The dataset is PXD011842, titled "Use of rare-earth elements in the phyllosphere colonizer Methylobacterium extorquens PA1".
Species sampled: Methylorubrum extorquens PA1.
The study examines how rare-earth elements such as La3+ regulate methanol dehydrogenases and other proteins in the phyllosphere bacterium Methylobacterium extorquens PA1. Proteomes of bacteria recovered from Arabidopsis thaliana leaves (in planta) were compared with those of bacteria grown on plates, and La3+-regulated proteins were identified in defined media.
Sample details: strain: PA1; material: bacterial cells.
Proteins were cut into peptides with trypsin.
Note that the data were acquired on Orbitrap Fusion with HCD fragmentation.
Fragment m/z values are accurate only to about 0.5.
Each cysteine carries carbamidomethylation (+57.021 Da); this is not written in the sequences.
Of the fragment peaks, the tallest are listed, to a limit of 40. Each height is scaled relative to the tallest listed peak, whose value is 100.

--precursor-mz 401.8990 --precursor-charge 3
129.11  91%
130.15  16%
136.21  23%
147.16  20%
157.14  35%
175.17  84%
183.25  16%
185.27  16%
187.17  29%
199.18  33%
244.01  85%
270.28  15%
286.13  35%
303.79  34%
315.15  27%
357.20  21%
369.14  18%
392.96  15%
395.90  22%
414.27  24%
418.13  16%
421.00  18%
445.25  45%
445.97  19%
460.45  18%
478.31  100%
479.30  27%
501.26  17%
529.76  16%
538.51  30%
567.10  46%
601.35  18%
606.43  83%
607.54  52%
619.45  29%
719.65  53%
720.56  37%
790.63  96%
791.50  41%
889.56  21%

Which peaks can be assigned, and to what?
  175.17 y1 +R
  478.31 y4 +GFV
  606.43 y5 +K
  303.79 y5++
  719.65 y6 +I
  790.63 y7 +A
  889.56 y8 +V
  445.25 y8++
  538.51 y10++ +GE
  567.10 y11++ +G
  129.11 b2 +AG
  315.15 b4 +GE
  414.27 b5 +V
  157.14 y1-H2O
  479.30 y4 iso1
  791.50 y7 iso1

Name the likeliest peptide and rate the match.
{"AGGEVAIKGFVR": "99%"}

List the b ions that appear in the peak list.
b2, b4 and b5.